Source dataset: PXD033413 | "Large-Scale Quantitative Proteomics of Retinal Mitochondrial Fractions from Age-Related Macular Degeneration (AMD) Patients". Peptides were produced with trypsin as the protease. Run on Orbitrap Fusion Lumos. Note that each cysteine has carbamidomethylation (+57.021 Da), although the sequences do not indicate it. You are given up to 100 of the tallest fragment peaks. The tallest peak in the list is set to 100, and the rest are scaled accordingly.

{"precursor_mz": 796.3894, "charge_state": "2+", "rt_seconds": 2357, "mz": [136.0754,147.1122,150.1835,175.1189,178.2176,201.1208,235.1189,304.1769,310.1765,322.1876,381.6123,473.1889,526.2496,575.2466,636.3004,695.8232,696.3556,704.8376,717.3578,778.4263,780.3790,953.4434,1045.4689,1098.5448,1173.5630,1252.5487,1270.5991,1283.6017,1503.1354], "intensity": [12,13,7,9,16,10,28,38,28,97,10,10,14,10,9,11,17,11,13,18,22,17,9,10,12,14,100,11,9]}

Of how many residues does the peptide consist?
Residues: 15.

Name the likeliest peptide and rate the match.
AIHPGAGYEGISEYK, probability 0.99

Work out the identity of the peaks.
ion	m/z
y(12)	1270.5991
b(3)	322.1876
b(3)-H2O	304.1769
y(2)	310.1765
int HP	235.1189
b(10)	953.4434
y(6)	696.3556
y(4)	526.2496
y(1)	147.1122
immonium Y	136.0754
y(13)-NH3++	695.8232
int PGAGYE	575.2466
y(9)	1045.4689

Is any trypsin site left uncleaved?
Count: 0.

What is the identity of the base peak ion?
Ion y(12) is the peak at m/z 1270.5991: the last 12 residues (PGAGYEGISEYK), charge 1+.

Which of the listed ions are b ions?
b3 and b10.

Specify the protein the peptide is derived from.
Dedicator of cytokinesis protein 5 (DOCK5, Q9H7D0), residues 483 to 497.